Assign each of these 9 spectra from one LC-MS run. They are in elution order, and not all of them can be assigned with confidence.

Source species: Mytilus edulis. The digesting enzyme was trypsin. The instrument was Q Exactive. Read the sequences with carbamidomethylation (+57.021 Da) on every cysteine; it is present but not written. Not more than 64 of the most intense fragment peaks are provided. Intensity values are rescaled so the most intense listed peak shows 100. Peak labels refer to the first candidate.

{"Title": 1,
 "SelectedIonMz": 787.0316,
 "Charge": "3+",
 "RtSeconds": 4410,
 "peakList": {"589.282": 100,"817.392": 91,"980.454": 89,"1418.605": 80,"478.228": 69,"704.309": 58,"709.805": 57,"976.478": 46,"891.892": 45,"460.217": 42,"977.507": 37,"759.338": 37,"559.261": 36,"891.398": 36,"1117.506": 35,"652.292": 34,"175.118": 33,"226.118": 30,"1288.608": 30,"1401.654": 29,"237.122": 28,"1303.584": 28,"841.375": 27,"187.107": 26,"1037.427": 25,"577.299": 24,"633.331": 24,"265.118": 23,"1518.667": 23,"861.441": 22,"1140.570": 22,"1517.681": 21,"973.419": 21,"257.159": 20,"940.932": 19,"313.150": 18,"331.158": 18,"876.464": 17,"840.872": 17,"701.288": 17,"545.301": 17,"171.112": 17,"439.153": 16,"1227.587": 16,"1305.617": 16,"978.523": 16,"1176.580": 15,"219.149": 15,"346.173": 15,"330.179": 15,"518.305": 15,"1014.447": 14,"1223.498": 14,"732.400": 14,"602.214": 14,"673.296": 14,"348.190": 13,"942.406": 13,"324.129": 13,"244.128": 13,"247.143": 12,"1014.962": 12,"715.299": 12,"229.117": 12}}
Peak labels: y1 +R at 175.118; y4 +YNH at 589.282; y5 +D at 704.309; y6 +I at 817.392; y7 +Y at 980.454; y8 +H at 1117.506; y8^2 at 559.261; y10 +GE at 1303.584; y10^2 at 652.292; y11 +N[Deamidated] at 1418.605; y11^2 at 709.805; y12 +V at 1517.681; y12^2 at 759.338; y13^2 +Y at 840.872; y14^2 +T at 891.398; y15^2 +V at 940.932; b3 +SDK at 331.158; b4 +F at 478.228; b5 +V at 577.299; y11-NH3^2 at 701.288; b3-H2O at 313.150; b4-H2O at 460.217; internal FV-CO at 219.149; internal ID at 229.117; internal TY-CO at 237.122; internal DK at 244.128; internal FV at 247.143; internal TY at 265.118; internal GEH at 324.129; internal FVT-H2O at 330.179; internal FVT at 348.190; internal N[Deamidated]GEH at 439.153; y13^2 M+1 at 841.375; y14^2 M+1 at 891.892
Proposed peptide: SDKFVTYVN[Deamidated]GEHYIDYNHR as its M+1 isotope 0.90

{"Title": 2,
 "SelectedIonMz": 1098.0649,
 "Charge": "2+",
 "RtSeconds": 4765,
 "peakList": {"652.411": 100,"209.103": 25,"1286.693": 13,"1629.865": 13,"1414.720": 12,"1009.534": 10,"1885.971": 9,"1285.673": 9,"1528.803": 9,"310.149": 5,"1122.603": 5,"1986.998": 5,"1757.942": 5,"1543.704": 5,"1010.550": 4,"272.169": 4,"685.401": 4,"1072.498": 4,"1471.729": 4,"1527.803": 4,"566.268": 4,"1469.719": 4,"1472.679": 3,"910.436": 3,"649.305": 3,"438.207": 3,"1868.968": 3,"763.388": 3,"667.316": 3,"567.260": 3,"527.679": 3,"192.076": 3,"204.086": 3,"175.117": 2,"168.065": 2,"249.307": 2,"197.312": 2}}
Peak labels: y1 +R at 175.117; y2 +P at 272.169; y6 at 652.411; y9 +QND at 1009.534; y10 +I at 1122.603; y11 +Y at 1285.673; y12 +E at 1414.720; y13 +I at 1527.803; b2 +AH at 209.103; b3 +T at 310.149; b4 +Q at 438.207; b5 +Q at 566.268; b6 +T at 667.316; b9 +IEY at 1072.498; b6-H2O at 649.305; y13 M+1 at 1528.803
Proposed peptide: AHTQQTIEYIQNDPGILPR as its M+1 isotope 0.80

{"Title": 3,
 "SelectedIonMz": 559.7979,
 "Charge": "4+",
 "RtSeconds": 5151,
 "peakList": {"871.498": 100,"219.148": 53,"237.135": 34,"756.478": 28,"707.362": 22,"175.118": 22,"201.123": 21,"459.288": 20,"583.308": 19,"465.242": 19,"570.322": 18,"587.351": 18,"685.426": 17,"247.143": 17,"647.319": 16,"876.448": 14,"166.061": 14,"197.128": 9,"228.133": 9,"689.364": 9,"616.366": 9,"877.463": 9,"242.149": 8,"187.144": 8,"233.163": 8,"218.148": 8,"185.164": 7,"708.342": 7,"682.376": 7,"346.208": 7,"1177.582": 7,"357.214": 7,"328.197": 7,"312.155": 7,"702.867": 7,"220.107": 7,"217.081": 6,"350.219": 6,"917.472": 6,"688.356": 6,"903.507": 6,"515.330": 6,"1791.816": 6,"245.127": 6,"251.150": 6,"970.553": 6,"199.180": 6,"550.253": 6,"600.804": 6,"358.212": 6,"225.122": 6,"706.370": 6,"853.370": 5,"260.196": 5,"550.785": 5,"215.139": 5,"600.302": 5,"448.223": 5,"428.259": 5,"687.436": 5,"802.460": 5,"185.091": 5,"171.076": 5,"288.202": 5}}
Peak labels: y2 +AK at 218.148; y3 +Q at 346.208; y4 +I at 459.288; y5 +Q at 587.351; b2 +VH at 237.135; b3 +L at 350.219; b4 +D at 465.242; b11^2 at 600.302; b13^2 +VD at 707.362; y2-NH3 at 201.123; y3-H2O at 328.197; y5-NH3 at 570.322; y16-H2O^2 at 876.448; b6-NH3 at 689.364; b11^2 M+1 at 600.804
Proposed peptide: VHLDIQVGEHAVDYAQIQAK as its M+2 isotope 0.90

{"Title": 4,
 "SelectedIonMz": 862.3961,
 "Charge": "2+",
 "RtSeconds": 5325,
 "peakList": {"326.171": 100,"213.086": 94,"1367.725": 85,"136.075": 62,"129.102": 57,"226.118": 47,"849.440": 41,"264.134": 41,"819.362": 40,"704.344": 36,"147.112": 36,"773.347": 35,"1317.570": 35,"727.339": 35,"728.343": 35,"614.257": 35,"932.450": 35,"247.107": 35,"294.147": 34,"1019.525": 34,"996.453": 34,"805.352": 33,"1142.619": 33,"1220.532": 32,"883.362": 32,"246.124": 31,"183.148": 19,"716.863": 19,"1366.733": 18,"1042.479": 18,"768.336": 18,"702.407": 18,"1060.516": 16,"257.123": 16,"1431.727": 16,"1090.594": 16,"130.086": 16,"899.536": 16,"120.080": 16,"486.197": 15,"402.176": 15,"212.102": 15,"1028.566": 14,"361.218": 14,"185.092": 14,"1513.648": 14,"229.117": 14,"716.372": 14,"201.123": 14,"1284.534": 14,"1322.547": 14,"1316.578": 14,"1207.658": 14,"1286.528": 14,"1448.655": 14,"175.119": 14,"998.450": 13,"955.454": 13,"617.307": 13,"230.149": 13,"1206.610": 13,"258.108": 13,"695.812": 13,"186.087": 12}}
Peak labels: y1 +K at 147.112; y2 +M[Oxidation] at 294.147; y6 at 768.336; y7 +D at 883.362; y8 +I at 996.453; y10 +CQ at 1284.534; y13^2 +PDL at 805.352; b3 +IPD at 326.171; b6 +LCQ at 727.339; b8 +ID at 955.454; b9 +S at 1042.479; y1-H2O at 129.102; y1-NH3 at 130.086; y2-CH4SO at 230.149; y5-CH4SO at 617.307; y7-CH4SO at 819.362; y8-CH4SO at 932.450; y10-CH4SO at 1220.532; y12-CH4SO at 1448.655; y13-CH4SO^2 at 773.347; a2 at 183.148; internal PDLC at 486.197; internal PDLCQ at 614.257; b6 M+1 at 728.343
Proposed peptide: IPDLCQIDSCNLM[Oxidation]K as its M+1 isotope 0.98

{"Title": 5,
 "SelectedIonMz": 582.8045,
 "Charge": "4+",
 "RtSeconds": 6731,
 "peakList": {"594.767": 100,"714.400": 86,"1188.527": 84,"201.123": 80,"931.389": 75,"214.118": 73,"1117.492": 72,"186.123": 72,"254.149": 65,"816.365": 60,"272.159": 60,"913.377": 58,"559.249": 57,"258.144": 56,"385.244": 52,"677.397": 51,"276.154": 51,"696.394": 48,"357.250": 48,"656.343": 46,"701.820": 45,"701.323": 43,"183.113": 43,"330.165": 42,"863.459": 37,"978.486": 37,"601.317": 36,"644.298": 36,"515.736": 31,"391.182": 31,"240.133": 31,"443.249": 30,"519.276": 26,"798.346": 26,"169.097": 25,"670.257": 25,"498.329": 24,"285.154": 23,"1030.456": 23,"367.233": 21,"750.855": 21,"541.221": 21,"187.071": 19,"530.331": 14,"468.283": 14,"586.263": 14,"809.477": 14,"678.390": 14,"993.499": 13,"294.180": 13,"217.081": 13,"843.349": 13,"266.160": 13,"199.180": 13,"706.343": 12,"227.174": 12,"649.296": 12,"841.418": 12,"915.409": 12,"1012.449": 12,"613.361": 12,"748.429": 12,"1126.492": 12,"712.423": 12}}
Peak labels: y2 +EK at 276.154; y3 +D at 391.182; y4 +K at 519.276; y6 +CH at 816.365; y7 +D at 931.389; y8 +V at 1030.456; y8^2 at 515.736; y9 +S at 1117.492; y9^2 at 559.249; y10 +A at 1188.527; y10^2 at 594.767; y11^2 +V at 644.298; y12^2 +N at 701.323; y13^2 +V at 750.855; b2 +LS at 201.123; b3 +A at 272.159; b4 +I at 385.244; b5 +L at 498.329; b7 +TD at 714.400; y2-H2O at 258.144; y6-H2O at 798.346; y7-H2O at 913.377; y8-H2O at 1012.449; b2-H2O at 183.113; b3-H2O at 254.149; b4-H2O at 367.233; b7-H2O at 696.394; b8-H2O at 809.477; a4 at 357.250; internal VN-CO at 186.123; internal IL-CO at 199.180; internal VN at 214.118; internal TD at 217.081; internal IL at 227.174; internal HK at 266.160; internal NVA at 285.154; internal LTD at 330.165; internal ILTD at 443.249; internal DCHK at 541.221; y12^2 M+1 at 701.820
Proposed peptide: LSAILTDLVNVASVDCHKDEK as its M+1 isotope 0.99

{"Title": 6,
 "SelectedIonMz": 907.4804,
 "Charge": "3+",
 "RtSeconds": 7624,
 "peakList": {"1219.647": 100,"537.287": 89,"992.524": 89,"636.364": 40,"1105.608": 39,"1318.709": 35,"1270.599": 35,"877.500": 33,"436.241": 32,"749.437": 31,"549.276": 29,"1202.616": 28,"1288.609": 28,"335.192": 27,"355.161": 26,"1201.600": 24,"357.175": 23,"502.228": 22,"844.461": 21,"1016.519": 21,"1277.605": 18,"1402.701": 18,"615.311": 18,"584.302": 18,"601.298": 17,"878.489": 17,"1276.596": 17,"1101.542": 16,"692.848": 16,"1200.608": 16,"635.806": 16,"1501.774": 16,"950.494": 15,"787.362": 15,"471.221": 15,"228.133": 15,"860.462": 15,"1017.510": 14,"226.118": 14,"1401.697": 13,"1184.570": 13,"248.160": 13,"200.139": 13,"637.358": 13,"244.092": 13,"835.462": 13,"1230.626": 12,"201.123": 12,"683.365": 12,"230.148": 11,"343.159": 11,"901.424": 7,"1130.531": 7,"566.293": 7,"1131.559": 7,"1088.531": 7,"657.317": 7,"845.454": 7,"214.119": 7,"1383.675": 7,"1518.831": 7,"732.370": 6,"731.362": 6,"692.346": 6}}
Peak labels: y2 +TK at 248.160; y3 +S at 335.192; y4 +T at 436.241; y5 +T at 537.287; y6 +V at 636.364; y7 +L at 749.437; y8 +Q at 877.500; y9 +D at 992.524; y10 +L at 1105.608; y11 +N at 1219.647; y12 +V at 1318.709; y14 +SL at 1518.831; b2 +KT at 230.148; b4^2 +PQ at 228.133; b5 +E at 584.302; b6 +F at 731.362; b7 +L at 844.461; b9 +GD at 1016.519; b10 +N at 1130.531; b11 +A at 1201.600; b11^2 at 601.298; b12 +S at 1288.609; b13 +L at 1401.697; y8-NH3 at 860.462; y11-NH3 at 1202.616; b5-H2O at 566.293; b11-NH3 at 1184.570; b12-H2O at 1270.599; b12-H2O^2 at 635.806; b13-H2O at 1383.675; b13-H2O^2 at 692.346; b13-NH3^2 at 692.848; internal SL at 201.123; internal VN at 214.119; internal PQ at 226.118; internal DQ at 244.092; internal NLD at 343.159; internal PQE at 355.161; internal LDQ at 357.175; internal NLDQ at 471.221; internal PQEF at 502.228; internal PQEFL at 615.311; b6 M+1 at 732.370; b13 M+1 at 1402.701
Proposed peptide: KTPQEFLGDNASLVNLDQLVTTSTK as its M+1 isotope 0.99

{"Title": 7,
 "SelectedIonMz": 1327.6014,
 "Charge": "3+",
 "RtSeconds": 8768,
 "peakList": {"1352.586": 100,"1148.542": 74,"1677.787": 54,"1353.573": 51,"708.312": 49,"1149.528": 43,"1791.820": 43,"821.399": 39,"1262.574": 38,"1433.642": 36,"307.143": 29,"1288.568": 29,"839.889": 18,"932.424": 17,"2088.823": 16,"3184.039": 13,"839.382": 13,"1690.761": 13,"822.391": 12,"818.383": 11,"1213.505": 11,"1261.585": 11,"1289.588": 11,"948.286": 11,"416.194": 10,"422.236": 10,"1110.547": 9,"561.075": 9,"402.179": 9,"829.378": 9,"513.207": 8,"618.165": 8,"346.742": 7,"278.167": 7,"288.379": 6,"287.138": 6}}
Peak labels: y2 +CK at 307.143; y5 +CQL at 708.312; y6 +I at 821.399; y9 +PTE at 1148.542; y10 +N at 1262.574; y12 +GN at 1433.642; y14 +PF at 1677.787; y14^2 at 839.382; b7 at 818.383; b8 +N at 932.424; b11 +M[Oxidation]CL at 1352.586; b15 at 1690.761; b16 +T at 1791.820; b11-CH4SO at 1288.568; internal ICQ at 402.179; internal NPFG at 416.194; y14^2 M+1 at 839.889
Proposed peptide: AVTDFFHNM[Oxidation]CLPGALTSFYNPFGNNPTEICQLCK as its M+1 isotope 0.85

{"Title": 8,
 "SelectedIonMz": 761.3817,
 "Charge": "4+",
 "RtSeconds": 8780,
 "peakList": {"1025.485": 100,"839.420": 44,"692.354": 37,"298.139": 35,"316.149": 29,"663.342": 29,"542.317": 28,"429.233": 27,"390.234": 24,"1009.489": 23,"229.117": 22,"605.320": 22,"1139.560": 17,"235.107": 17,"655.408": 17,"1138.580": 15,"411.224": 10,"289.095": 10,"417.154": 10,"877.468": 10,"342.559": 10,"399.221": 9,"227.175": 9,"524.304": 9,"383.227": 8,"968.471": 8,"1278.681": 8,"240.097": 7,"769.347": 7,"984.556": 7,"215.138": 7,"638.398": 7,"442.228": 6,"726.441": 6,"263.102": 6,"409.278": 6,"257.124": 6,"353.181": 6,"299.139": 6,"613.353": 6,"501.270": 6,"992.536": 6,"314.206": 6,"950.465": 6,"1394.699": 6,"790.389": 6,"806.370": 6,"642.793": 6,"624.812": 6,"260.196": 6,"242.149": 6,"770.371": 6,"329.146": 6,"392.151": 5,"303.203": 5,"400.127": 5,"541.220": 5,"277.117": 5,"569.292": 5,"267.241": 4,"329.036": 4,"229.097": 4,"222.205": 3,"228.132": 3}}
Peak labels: y3 +VGK at 303.203; y4 +S at 390.234; y6 +SQ at 605.320; y7 +S at 692.354; y8 +F at 839.420; y9 +E at 968.471; y10 +G at 1025.485; y11 +I at 1138.580; y13 +QQ at 1394.699; b2 +LD at 229.117; b3 +S at 316.149; b4 +L at 429.233; b5 +L at 542.317; b6 +L at 655.408; b7 +A at 726.441; y5-NH3 at 501.270; y9-H2O at 950.465; y12-H2O^2 at 624.812; y14-NH3^2 at 769.347; b3-H2O at 298.139; b4-H2O at 411.224; b5-H2O at 524.304; internal LL at 227.175; internal IN at 228.132; internal FS at 235.107; internal QI at 242.149; internal QQ at 257.124; internal EF at 277.117; internal CQ at 289.095; internal SLL at 314.206; internal AEQ at 329.146; internal CQQ at 417.154; internal LAEQ at 442.228
Proposed peptide: LDSLLLAEQINNYCQQIGEFSSQSVGK as its M+1 isotope 0.75; else LDSLLLAEQINN[Deamidated]YCQQIGEFSSQSVGK 0.10; else LDSLLLAEQIN[Deamidated]NYCQQIGEFSSQSVGK 0.10

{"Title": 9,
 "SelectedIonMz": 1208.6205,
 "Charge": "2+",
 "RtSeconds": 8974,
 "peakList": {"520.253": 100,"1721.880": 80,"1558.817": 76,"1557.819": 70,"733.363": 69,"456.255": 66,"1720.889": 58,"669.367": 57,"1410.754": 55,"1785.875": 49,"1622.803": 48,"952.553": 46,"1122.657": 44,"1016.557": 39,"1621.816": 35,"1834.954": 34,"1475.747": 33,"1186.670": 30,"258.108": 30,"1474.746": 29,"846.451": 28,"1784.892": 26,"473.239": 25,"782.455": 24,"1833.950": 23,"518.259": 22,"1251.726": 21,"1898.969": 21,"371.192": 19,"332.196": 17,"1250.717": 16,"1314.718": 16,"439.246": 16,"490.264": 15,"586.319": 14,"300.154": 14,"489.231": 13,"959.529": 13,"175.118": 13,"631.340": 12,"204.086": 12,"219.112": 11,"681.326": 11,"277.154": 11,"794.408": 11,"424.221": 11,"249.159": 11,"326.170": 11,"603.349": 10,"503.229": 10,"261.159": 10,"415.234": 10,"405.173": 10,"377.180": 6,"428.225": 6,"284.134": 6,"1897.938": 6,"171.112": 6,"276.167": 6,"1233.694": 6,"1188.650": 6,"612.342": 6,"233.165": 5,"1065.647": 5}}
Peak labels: y1 +R at 175.118; y2 +T at 276.167; y4 +PM[Oxidation] at 520.253; y7 +GGV at 733.363; y8 +I at 846.451; y9 +L at 959.529; y10 +G at 1016.557; y12 +GL at 1186.670; y13 +Q at 1314.718; y14 +C at 1474.746; y15 +F at 1621.816; y16 +Y at 1784.892; b2 +LG at 171.112; b3 +E at 300.154; b4 +A at 371.192; b5 +F at 518.259; b6 +L at 631.340; b7 +Y at 794.408; y4-CH4SO at 456.255; y4-NH3 at 503.229; y6-CH4SO at 612.342; y7-CH4SO at 669.367; y8-CH4SO at 782.455; y10-CH4SO at 952.553; y12-CH4SO at 1122.657; y13-CH4SO at 1250.717; y14-CH4SO at 1410.754; y15-CH4SO at 1557.819; y16-CH4SO at 1720.889; b16-H2O at 1721.880; a5 at 490.264; a6 at 603.349; internal GEA at 258.108; internal AFL at 332.196; internal GEAF at 405.173; internal FLY at 424.221; y13-CH4SO M+1 at 1251.726; y14 M+1 at 1475.747; y15-CH4SO M+1 at 1558.817
Proposed peptide: LGEAFLYFCQGLGLIGGVPM[Oxidation]TR as its M+1 isotope 0.95